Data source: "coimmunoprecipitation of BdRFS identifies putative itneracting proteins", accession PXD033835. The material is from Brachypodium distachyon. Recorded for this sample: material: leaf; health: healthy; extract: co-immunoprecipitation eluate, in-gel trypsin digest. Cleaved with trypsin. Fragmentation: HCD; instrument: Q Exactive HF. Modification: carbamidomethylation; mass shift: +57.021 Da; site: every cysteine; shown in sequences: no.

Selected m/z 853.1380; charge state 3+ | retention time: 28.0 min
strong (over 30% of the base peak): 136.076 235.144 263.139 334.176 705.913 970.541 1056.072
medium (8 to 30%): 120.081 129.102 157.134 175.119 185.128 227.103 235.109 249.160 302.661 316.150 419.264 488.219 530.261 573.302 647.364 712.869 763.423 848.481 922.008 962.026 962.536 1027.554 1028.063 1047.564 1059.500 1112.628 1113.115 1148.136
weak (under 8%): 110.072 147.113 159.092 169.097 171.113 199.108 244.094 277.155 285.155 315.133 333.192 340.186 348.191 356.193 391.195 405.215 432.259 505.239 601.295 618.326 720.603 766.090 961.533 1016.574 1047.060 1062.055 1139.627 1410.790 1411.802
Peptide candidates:
1. VYAIGNPFGLDHTLTTGVISGLRR | 90%
Modified residues: none; Formula: C115H185N33O33; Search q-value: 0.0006; Organism: Brachypodium distachyon
Fragment ions:
175.119 y1
705.913 y13(2+)
763.423 y14(2+)
848.481 y16(2+)
922.008 y17(2+)
970.541 y18(2+)
1027.554 y19(2+)
1056.072 y20(2+)
1148.136 y22(2+)
263.139 b2
334.176 b3
618.326 b6
961.533 y18-H2O(2+)
962.026 y18-NH3(2+)
1047.060 y20-H2O(2+)
1047.564 y20-NH3(2+)
1139.627 y22-NH3(2+)
601.295 b6-NH3
235.144 a2
157.134 internal-AI-CO
171.113 internal-IG
185.128 internal-AI
235.109 internal-YA
285.155 internal-IGN
348.191 internal-YAI
356.193 internal-AIGN
405.215 internal-YAIG
530.261 internal-PFGLD
110.072 imm(H)
120.081 imm(F)
136.076 imm(Y)
962.536 y18-NH3(2+) iso1
1028.063 y19(2+) iso1